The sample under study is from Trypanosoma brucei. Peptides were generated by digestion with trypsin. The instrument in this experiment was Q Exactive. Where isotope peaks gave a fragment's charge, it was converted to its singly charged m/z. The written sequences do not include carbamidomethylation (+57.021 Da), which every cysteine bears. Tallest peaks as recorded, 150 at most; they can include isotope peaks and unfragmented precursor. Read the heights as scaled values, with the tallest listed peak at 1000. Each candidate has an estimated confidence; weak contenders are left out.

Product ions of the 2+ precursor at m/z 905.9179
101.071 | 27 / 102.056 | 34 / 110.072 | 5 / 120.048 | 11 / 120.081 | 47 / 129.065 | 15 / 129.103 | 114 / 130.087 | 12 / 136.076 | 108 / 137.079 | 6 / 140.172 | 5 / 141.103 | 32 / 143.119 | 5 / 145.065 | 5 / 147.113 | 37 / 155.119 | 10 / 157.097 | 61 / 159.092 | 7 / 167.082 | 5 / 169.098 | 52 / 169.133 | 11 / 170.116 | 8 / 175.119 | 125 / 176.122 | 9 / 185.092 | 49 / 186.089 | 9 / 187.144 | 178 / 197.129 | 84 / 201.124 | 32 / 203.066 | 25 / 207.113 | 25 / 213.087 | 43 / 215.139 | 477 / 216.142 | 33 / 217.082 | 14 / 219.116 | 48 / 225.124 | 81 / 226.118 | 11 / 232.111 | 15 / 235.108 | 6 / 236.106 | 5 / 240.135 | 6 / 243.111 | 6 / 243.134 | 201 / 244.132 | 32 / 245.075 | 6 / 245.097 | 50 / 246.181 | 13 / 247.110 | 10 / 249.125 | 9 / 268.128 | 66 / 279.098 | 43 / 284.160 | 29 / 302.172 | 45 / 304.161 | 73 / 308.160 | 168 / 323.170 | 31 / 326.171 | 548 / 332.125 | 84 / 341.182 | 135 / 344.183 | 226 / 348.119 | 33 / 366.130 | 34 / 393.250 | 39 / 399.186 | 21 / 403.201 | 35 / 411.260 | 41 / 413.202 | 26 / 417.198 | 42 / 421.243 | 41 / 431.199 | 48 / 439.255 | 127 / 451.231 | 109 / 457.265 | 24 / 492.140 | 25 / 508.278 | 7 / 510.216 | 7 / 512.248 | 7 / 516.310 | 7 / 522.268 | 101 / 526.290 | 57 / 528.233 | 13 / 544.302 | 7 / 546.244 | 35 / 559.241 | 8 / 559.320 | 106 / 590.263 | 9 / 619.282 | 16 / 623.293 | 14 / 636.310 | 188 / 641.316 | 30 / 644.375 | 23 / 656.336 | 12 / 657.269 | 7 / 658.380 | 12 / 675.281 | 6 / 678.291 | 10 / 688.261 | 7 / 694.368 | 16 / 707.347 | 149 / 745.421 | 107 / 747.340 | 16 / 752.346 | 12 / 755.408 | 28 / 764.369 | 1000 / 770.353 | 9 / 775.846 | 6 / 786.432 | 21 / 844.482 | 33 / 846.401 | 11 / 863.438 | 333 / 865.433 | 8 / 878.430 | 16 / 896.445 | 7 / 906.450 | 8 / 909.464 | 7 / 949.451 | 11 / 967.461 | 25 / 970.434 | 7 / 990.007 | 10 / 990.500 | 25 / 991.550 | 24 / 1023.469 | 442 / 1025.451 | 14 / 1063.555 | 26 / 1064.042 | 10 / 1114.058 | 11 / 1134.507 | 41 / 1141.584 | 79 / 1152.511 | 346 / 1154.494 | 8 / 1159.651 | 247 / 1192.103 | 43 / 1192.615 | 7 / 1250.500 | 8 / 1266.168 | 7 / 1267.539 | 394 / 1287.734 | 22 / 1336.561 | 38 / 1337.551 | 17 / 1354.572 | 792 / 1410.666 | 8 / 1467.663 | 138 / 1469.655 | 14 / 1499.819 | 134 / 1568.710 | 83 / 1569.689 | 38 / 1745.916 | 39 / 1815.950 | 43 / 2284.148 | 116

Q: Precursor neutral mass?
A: Taking the proton mass 1.00728 off the m/z and then multiplying by 2 gives 1809.821 Da.

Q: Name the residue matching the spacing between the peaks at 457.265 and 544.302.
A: The distance between the peaks is 87.037, which fits the residue mass of serine (S), 87.032.

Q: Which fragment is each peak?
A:
764.369  y7
1354.572  y12
326.171  b3-H2O
215.139  a2
1023.469  y9
1267.539  y11
1152.511  y10
863.438  y8
344.183  b3
243.134  b2
636.310  y5
707.347  y6
1467.663  y13
439.255  b4-H2O
175.119  y1
129.103  int(VG-CO)
451.231  y3
522.268  y4
1568.710  y14
225.124  b2-H2O
304.161  y2
157.097  int(VG)
526.290  b5-H2O
120.081  imm. F
302.172  int(TLS)
417.198  int(TLSD)
1134.507  y10-H2O
1336.561  y12-H2O
102.056  a1
216.142  a2 M+1
201.124  int(LS)
641.316  b6-H2O
284.160  int(TLS-H2O)
101.071  int(GA-CO)
492.140  int(SDEC)
203.066  int(SD)
457.265  b4
747.340  y7-NH3
619.282  y5-NH3
129.065  int(GA)
217.082  int(DE-CO)
176.122  y1 M+1
186.089  int(AN)
770.353  b7-H2O
544.302  b5
243.111  int(GAN)
245.075  int(DE)
775.846  y14-H2O 2+

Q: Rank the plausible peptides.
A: EITLSDECVGANAFER (0.99)